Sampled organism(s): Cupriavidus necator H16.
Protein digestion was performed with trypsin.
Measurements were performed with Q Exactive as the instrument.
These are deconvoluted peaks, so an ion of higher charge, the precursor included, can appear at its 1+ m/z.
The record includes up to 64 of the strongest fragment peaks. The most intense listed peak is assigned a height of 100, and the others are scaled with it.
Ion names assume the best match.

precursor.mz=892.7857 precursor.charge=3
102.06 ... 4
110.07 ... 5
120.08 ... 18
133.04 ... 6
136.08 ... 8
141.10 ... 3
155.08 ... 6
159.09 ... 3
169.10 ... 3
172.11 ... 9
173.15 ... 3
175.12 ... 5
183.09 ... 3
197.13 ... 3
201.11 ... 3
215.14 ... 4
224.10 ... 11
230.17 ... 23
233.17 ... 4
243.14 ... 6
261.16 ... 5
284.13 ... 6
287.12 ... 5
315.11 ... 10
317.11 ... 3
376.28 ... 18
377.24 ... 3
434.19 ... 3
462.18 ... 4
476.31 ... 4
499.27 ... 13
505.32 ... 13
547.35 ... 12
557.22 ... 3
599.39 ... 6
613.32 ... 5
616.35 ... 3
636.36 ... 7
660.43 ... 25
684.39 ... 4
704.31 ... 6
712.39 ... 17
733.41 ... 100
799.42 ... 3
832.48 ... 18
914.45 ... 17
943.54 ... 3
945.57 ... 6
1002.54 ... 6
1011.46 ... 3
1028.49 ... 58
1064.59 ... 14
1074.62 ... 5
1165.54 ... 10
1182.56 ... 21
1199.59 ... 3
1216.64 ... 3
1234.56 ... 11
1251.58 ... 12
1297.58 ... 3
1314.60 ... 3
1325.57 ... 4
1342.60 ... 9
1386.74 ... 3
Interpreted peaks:
* 102.06 = immonium E
* 120.08 = immonium F
* 133.04 = immonium C(cam)
* 155.08 = PG internal
* 197.13 = VP internal
* 215.14 = LE-CO internal
* 230.17 = whole tag
* 233.17 = FL-CO internal
* 243.14 = LE internal
* 261.16 = FL internal
* 315.11 = PGC[Carbamidomethyl] internal
* 317.11 = SDN internal
* 376.28 = y1
* 462.18 = PGC[Carbamidomethyl]F internal
* 499.27 = b3
* 505.32 = y2
* 613.32 = b5
* 636.36 = y3
* 684.39 = a6
* 704.31 = PGC[Carbamidomethyl]FLE internal
* 712.39 = b6
* 733.41 = y4
* 799.42 = b7
* 832.48 = y5
* 914.45 = b8
* 945.57 = y6
* 1011.46 = b9-NH3
* 1028.49 = b9
* 1074.62 = y7
* 1165.54 = b11-NH3
* 1182.56 = b11
* 1314.60 = a12
* 1325.57 = b12-NH3
* 1342.60 = b12
Assignment: [TMT6plex]-GPDGGVSDNPGC[Carbamidomethyl]FLEIVPMEK[TMT6plex]
Probability: 99%
Precursor error: +0.4 ppm | Explained intensity: 70% | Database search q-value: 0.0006 | From protein: Polyketide cyclase (H16_B0857, Q0K2X5) | Residues: 67-87 | Observed mass: 2675.335 Da | Order not fixed by the main ion series: G1-D3, P10-G11, F13-L14